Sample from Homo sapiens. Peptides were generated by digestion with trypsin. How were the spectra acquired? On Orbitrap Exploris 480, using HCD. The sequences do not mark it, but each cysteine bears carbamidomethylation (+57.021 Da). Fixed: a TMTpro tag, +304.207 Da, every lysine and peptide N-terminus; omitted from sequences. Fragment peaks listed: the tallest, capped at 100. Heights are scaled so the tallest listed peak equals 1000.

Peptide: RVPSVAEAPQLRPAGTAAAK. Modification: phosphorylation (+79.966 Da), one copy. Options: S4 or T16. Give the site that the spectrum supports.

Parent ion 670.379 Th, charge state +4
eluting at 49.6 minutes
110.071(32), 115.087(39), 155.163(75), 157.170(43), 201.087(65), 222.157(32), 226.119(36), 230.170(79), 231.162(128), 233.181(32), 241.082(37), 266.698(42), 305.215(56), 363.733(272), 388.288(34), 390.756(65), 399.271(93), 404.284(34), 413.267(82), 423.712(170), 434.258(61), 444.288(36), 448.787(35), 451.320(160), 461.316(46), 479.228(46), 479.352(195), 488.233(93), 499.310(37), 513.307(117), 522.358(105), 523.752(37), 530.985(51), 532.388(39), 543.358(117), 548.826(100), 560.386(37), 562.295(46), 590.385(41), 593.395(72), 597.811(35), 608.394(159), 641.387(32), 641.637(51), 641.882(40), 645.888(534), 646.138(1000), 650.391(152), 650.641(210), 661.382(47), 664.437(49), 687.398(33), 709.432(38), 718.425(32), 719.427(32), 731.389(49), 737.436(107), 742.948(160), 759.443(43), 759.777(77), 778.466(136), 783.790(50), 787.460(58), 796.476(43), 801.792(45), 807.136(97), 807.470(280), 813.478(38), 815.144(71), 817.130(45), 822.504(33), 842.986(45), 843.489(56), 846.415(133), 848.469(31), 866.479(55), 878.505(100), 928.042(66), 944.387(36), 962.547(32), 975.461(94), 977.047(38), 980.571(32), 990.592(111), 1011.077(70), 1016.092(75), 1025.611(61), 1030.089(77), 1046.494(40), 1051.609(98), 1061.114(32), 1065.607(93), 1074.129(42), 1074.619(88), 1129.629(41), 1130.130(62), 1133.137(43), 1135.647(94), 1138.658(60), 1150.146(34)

S4 is the site: RVPS(+79.97)VAEAPQLRPAGTAAAK. The assignment to S4 agrees with y_12^2+ at 742.948, y_13^2+ at 778.466 and y_8 at 990.592, while the assignment to T16 does not.

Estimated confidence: very strong, 99%
Interpreted peaks: int(PAG) (226.119) | b_1^2+ (231.162) | cleaved tag (305.215) | b_4-98^2+ (363.733) | b_5-98^2+ (413.267) | b_6-98^2+ (448.787) | y_1 (451.320) | b_1 (461.316) | b_7-98^2+ (513.307) | y_2 (522.358) | a_2 (532.388) | b_2-17 (543.358) | b_8-98^2+ (548.826) | b_2 (560.386) | b_7^2+ (562.295) | y_3 (593.395) | b_8^2+ (597.811) | prec-98^4+ (645.888) | prec-98^4+ iso1 (646.138) | b_10-98^2+ (661.382) | y_4 (664.437) | y_12^2+ (742.948) | y_13^2+ (778.466) | y_6 (822.504) | y_14^2+ (842.986) | y_14^2+ iso1 (843.489) | y_15^2+ (878.505) | y_16^2+ (928.042) | y_17-98^2+ (962.547) | y_8 (990.592) | y_18-98^2+ (1011.077) | b_7-98 (1025.611) | b_18-98^2+ (1030.089) | b_19-98^2+ (1065.607)